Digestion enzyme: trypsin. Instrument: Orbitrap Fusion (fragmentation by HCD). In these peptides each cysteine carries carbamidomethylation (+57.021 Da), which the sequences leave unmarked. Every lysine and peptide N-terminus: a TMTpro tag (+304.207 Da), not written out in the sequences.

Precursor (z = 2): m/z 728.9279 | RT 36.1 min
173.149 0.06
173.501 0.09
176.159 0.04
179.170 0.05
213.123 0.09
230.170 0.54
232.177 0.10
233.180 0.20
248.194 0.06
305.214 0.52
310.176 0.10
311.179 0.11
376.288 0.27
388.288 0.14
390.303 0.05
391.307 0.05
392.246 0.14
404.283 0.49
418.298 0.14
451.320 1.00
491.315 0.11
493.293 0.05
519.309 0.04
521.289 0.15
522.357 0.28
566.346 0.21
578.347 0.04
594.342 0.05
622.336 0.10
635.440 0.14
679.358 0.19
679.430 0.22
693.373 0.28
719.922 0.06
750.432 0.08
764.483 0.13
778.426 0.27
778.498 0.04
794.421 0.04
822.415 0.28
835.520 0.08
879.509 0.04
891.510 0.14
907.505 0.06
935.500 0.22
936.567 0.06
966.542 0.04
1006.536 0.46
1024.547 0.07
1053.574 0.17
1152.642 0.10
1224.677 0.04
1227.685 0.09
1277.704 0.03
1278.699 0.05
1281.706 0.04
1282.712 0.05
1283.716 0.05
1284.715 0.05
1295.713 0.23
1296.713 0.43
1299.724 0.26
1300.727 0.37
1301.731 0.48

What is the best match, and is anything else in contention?
SETGVLDK
Certainty: 99%
Alternative assignments: n/a

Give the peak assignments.
tag ion at 305.214, b1 at 392.246, y1 at 451.320, a2 at 493.293, b2 at 521.289, y2 at 566.346, a3 at 594.342, b3 at 622.336, b4 at 679.358, y3 at 679.430, p-H2O^2 at 719.922, a5 at 750.432, b5 at 778.426, y4 at 778.498, y5 at 835.520, b6 at 891.510, y6 at 936.567, b7 at 1006.536

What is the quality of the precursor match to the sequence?
m/z (calc) = 728.9288; error = -1.2 ppm.

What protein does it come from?
Volume-regulated anion channel subunit LRRC8A (Lrrc8a, Q4V8I7), residues 227 to 234.

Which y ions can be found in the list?
y1, y2, y3, y4, y5 and y6.